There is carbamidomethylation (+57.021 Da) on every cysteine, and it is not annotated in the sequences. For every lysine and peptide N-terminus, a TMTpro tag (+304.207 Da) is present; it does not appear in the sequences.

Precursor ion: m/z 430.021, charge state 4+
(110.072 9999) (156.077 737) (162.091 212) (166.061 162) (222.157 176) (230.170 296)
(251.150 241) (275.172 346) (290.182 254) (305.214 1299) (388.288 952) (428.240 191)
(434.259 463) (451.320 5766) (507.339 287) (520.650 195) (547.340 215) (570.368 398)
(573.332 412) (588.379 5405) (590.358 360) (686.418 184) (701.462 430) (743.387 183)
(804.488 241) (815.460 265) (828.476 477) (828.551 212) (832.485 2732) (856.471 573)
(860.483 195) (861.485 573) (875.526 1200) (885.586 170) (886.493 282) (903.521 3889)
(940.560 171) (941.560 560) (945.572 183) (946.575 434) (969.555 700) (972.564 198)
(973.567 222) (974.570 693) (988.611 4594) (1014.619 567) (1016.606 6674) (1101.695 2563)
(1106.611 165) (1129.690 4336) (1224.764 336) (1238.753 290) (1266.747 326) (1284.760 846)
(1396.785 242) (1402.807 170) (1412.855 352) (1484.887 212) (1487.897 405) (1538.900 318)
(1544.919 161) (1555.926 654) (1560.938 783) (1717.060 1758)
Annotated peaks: 110.07 -> Imm-H, 1016.61 -> b6, 451.32 -> y1, 588.38 -> y2, 988.61 -> a6, 1129.69 -> b7, 903.52 -> b5, 832.49 -> b4, 1101.70 -> a7, 1717.06 -> p, 305.21 -> cleaved tag, 875.53 -> a5, 1014.62 -> y6, 434.26 -> b1, 701.46 -> y3, 573.33 -> b2-NH3, 570.37 -> y2-H2O, 590.36 -> b2, 1266.75 -> b8, 1238.75 -> a8, 886.49 -> b5-NH3, 815.46 -> b4-NH3, 251.15 -> int(LH), 804.49 -> a4, 686.42 -> b3-NH3, 885.59 -> y5
Assignment: ERIEALLHK - 99%
Modified residues: only the fixed ones
Chemical formula: C65[13C]14H135N17[15N]4O20
Calculated monoisotopic mass: 1716.0543 Da
Protein match: Presequence protease, mitochondrial (PITRM1, A0A9F5J351)
Location: 327-335
Neutral mass: 1716.055 Da
Stretches of unproven order: none

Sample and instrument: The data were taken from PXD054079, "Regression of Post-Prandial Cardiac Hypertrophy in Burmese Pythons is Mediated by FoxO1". Species sampled: Python bivittatus. Conditions of this sample: material: heart ventricle tissue; mixed: pooled feeding timepoints (TMT multiplex). Digestion: trypsin. The mass spectrometer used for acquisition was Q Exactive HF-X. The peak lists were processed by MaxQuant, which moves fragments of known charge to their 1+ m/z.